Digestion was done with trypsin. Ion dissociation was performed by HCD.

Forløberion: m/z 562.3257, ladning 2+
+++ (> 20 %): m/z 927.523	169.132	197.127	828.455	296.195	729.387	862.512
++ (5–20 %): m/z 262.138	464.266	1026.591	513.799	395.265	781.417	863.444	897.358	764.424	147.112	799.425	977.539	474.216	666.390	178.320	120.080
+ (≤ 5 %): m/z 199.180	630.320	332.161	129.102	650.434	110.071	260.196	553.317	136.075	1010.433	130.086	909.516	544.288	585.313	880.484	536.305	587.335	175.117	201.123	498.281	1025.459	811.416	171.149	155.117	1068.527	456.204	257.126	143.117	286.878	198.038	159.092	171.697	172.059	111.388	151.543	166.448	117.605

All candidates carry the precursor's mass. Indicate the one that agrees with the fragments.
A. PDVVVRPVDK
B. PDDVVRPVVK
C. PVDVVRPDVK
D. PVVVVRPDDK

Select D (PVVVVRPDDK).

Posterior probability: 0.99
Peak assignments: 129.102: y1-H2O | 130.086: y1-NH3 | 147.112: y1 | 169.132: a2 | 197.127: b2 | 262.138: y2 | 296.195: b3 | 395.265: b4 | 456.204: y4-H2O | 464.266: y8++ | 474.216: y4 | 513.799: y9++ | 553.317: parent-H2O++ | 630.320: y5 | 650.434: b6 | 729.387: y6 | 828.455: y7 | 862.512: b8 | 909.516: y8-H2O | 927.523: y8 | 977.539: b9 | 1026.591: y9